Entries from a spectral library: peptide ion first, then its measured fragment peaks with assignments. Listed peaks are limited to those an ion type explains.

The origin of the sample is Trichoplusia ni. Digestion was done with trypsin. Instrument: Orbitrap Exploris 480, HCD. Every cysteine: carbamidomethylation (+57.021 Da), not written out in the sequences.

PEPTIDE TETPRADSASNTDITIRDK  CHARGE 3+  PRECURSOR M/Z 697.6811
1346.572 = 211 (b13)
1130.508 = 278 (b11)
1075.575 = 145 (y9)
1016.464 = 479 (b10)
998.451 = 175 (b10-H2O)
961.528 = 380 (y8)
930.970 = 234 (y17 2+)
929.430 = 397 (b9)
922.460 = 176 (y17-NH3 2+)
901.436 = 196 (a9)
880.449 = 176 (y16 2+)
860.481 = 715 (y7)
858.397 = 210 (b8)
771.362 = 173 (b7)
745.456 = 654 (y6)
691.680 = 201 (precursor-H2O 3+)
632.372 = 1000 (y5)
573.289 = 153 (y10-NH3 2+)
531.322 = 236 (y4)
499.729 = 155 (b10-H2O 2+)
481.268 = 151 (y8 2+)
373.231 = 172 (y6 2+)
332.144 = 122 (b3)
231.097 = 589 (b2)
203.102 = 566 (a2)
202.082 = 113 (int SN)
147.113 = 431 (y1)
130.086 = 254 (y1-NH3)
129.102 = 607 (y1-H2O)
ID confidence: confident, 99%